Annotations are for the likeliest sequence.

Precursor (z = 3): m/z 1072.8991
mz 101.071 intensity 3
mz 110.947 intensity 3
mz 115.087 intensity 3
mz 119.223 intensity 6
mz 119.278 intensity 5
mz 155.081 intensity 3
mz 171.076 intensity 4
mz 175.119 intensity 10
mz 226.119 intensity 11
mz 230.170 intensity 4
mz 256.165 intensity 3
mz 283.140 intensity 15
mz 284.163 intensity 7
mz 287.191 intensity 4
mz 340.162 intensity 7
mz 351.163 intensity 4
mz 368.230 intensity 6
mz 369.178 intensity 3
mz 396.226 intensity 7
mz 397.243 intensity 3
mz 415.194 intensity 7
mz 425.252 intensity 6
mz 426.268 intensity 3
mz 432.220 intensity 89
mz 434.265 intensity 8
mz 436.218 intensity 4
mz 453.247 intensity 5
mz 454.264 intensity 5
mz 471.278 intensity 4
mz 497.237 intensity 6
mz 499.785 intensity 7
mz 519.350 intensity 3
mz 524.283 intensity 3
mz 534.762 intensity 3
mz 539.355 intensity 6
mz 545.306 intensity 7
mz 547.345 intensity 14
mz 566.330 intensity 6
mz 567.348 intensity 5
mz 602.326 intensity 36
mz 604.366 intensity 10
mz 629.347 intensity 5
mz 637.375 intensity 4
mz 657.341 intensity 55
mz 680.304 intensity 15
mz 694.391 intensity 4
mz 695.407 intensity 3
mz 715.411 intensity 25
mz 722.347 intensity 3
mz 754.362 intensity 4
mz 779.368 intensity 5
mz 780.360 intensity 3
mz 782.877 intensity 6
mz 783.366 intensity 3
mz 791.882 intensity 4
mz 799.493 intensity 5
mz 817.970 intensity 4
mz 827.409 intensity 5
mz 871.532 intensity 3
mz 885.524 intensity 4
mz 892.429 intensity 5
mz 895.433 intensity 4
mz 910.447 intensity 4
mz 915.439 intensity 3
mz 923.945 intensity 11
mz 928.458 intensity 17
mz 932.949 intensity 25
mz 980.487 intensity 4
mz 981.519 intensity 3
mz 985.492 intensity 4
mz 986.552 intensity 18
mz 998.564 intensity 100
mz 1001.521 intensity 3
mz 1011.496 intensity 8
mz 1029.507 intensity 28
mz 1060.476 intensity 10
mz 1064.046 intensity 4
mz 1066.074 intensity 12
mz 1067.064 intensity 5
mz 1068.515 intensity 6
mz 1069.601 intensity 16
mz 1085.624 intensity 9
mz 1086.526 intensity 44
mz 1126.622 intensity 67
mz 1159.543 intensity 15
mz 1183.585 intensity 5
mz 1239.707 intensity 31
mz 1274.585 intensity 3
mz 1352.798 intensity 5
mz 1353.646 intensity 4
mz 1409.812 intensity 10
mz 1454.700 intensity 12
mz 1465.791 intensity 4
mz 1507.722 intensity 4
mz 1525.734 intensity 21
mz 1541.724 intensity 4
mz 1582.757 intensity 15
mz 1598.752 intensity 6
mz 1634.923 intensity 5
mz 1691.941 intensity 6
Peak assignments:
175.12	y1 +R
432.22	y4 +P[Oxidation]GS
545.31	y5 +L
602.33	y6 +G
715.41	y7 +L
885.52	y9 +GI
998.56	y10 +P[Oxidation]
499.79	y10 2+
1069.60	y11 +A
1126.62	y12 +G
1239.71	y13 +L
1352.80	y14 +L
1409.81	y15 +G
1634.92	y17 +PQ
817.97	y17 2+
1691.94	y18 +G
1066.07	y23 2+
287.19	b1 +[TMT6plex]-G
471.28	b3 +PS
657.34	b5 +GE
827.41	b7 +P[Oxidation]G
928.46	b8 +T
1029.51	b9 +T
1086.53	b10 +G
1183.59	b11 +P
1353.65	b13 +P[Oxidation]G
1454.70	b14 +T
1525.73	b15 +A
1582.76	b16 +G
415.19	y4-NH3
910.45	b8-H2O
1011.50	b9-H2O
1068.52	b10-H2O
1507.72	b15-H2O
629.35	a5
155.08	internal GP
171.08	internal P[Oxidation]G
226.12	internal PQ
283.14	internal GPQ
284.16	internal P[Oxidation]GI
340.16	internal GPQG
369.18	internal TGPP[Oxidation]
396.23	internal PQGL
397.24	internal P[Oxidation]GIL
454.26	internal P[Oxidation]GILG
497.24	internal PP[Oxidation]GTAG
566.33	internal PQGLLG
567.35	internal P[Oxidation]GILGL
101.07	imm Q
230.17	intact tag
Assignment: [TMT6plex]-GPSGEP[Oxidation]GTTGPP[Oxidation]GTAGPQGLLGAP[Oxidation]GILGLP[Oxidation]GSR
Est. probability: 0.70
Alternative assignments: something unlisted (confidence 0.30)

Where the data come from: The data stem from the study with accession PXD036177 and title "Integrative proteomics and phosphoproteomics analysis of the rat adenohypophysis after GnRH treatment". Species sampled: Rattus norvegicus. Conditions of this sample: material: adenohypophysis; multiplexed conditions: negative control and GnRH (gonadorelin) treated. Proteolytic enzyme: trypsin. Fragmentation: HCD; instrument: Q Exactive HF.